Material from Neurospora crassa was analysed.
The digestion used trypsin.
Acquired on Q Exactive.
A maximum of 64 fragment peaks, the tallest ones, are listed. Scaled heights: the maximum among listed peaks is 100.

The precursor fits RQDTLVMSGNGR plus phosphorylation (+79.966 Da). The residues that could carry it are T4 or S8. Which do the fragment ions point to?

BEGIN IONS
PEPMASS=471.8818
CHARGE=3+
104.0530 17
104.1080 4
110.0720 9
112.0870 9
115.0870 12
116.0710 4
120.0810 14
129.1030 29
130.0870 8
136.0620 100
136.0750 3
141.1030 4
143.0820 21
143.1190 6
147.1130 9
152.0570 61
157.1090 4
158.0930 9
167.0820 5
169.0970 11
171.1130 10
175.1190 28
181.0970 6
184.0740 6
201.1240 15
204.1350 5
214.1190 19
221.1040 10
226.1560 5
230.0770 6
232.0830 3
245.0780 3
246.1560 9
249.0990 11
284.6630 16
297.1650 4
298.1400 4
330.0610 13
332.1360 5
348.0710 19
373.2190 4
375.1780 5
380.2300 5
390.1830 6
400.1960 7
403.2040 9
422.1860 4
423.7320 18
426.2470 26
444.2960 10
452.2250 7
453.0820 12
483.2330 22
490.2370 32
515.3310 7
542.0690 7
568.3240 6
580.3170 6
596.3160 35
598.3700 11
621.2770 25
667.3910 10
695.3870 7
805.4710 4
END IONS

T4 is the site: RQDT(ph)LVMSGNGR. The fragment evidence, y5 at 490.2370 and y6 at 621.2770, agrees with T4 but not with S8.

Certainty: near certain
Fragment matches:
- imm M, 104.0530
- imm R-NH3, 112.0870
- y1-H2O, 157.1090
- y1-NH3, 158.0930
- y1, 175.1190
- b3, 400.1960
- y4, 403.2040
- b4-H3PO4, 483.2330
- y5, 490.2370
- b5-H3PO4, 596.3160
- y6, 621.2770
- b6-H3PO4, 695.3870